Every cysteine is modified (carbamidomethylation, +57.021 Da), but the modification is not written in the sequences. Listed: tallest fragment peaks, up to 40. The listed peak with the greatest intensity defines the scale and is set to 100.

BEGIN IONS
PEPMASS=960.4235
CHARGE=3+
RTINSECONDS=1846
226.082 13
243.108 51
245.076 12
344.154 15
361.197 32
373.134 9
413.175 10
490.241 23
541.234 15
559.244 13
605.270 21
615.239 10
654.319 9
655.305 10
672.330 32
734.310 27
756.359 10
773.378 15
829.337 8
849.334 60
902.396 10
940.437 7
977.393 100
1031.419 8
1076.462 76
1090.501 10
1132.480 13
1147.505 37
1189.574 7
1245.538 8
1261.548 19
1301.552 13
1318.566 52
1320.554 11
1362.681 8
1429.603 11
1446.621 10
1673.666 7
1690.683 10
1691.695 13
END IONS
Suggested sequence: NQTSQLTTTDVDEQGNAVQDEDEWR 0.99
Modified residues: none
Molecular formula: C116H179N35O51
Precursor error: -0.1 ppm
Share of listed intensity explained: 88%
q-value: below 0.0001
Species: Nezara viridula
Observed mass: 2878.249 Da
Assignments: y2 361.197; y3 490.241; y4 605.270; y5 734.310; y6 849.334; y7 977.393; y8 1076.462; y9 1147.505; y10 1261.548; y11 1318.566; y12 1446.621; y14 1690.683; b2 243.108; b3 344.154; b5 559.244; b6 672.330; b7 773.378; b10 1090.501; b11 1189.574; y12-17 1429.603; y14-17 1673.666; b2-17 226.082; b4-18 413.175; b5-18 541.234; b6-18 654.319; b6-17 655.305; b7-17 756.359; int(DE) 245.076; int(DEQ) 373.134; y14 M+1 1691.695

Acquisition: The sample was prepared from Nezara viridula. Sample conditions: material: salivary glands; sex and stage: mature female; extract: soluble protein extract, trypsin digest. Cleaved with trypsin. Which instrument? Q Exactive Plus.